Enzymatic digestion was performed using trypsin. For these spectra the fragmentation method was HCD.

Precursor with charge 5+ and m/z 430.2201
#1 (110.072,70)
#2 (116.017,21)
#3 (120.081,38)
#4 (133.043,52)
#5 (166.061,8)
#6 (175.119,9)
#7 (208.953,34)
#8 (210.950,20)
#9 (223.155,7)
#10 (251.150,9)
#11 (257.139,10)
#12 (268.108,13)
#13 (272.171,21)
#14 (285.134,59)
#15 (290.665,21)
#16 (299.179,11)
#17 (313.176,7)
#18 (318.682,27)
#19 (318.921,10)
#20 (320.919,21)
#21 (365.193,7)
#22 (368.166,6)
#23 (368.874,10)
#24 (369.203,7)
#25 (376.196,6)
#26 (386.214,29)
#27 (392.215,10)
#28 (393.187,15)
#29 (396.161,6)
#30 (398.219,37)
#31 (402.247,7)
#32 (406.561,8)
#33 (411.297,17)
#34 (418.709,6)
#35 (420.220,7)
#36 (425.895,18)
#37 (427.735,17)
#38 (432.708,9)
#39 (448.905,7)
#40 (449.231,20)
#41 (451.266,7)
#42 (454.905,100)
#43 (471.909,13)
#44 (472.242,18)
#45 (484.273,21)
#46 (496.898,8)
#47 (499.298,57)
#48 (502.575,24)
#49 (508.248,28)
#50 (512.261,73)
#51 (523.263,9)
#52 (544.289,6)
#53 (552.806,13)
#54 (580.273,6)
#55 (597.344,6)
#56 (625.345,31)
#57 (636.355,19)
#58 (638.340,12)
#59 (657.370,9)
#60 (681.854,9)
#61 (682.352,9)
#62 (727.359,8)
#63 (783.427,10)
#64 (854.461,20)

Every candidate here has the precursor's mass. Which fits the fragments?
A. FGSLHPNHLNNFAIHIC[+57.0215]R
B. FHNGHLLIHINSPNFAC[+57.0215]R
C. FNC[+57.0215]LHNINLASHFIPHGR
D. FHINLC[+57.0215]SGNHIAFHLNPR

D, peptide FHINLC[+57.0215]SGNHIAFHLNPR.

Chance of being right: 99%
Explained peaks:
110.072,immonium H
120.081,immonium F
133.043,immonium C(cam)
175.119,y1
223.155,int. HI-28
251.150,int. HI
257.139,a2
272.171,y2
285.134,b2
313.176,b5^2+
318.682,y5^2+
365.193,int. HIN
368.874,y9^3+
386.214,y3
392.215,y6^2+
393.187,b6^2+
396.161,int. SGNH
398.219,b3
425.895,y11^3+
427.735,y7^2+
454.905,y12^3+
484.273,y8^2+
499.298,y4
508.248,y13^3+
512.261,b4
544.289,y9-17^2+
552.806,y9^2+
625.345,b5
636.355,y5
638.340,y11^2+
681.854,y12^2+
682.352,y12^2+ M+1
783.427,y6
854.461,y7